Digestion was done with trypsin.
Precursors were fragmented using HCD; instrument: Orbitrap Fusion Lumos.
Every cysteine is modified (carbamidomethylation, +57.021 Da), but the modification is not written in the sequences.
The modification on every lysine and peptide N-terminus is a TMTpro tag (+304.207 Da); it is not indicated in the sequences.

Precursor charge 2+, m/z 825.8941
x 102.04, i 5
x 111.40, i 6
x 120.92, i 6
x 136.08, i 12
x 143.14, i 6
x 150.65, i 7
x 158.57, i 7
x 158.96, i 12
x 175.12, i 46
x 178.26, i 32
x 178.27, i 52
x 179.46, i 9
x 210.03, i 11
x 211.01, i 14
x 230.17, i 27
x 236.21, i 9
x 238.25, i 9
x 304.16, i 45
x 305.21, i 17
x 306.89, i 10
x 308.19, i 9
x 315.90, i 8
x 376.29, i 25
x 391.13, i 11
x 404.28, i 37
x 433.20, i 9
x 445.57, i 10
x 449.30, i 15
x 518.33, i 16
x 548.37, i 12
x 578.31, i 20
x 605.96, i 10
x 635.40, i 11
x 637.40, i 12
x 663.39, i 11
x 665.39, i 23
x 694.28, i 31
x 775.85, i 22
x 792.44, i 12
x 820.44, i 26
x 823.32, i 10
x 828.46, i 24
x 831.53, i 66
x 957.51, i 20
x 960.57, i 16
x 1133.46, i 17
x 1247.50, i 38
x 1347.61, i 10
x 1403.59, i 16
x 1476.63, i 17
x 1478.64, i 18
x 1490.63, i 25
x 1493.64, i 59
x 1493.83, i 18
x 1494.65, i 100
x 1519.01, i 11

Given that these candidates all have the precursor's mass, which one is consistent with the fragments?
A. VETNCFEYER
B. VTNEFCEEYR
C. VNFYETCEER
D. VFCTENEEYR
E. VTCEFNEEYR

The answer is C. How many b and y ions does each candidate match? 5 for A, 3 for B, 12 for C, 3 for D and 3 for E.

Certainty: high
Annotation: 175.12 y1 +R, 304.16 y2 +E, 433.20 y3 +E, 694.28 y5 +TC, 823.32 y6 +E, 1133.46 y8 +FY, 1247.50 y9 +N, 404.28 b1 +V, 518.33 b2 +N, 665.39 b3 +F, 828.46 b4 +Y, 957.51 b5 +E, 376.29 a1, 637.40 a3, 391.13 internal ETC, 136.08 immonium Y, 305.21 whole tag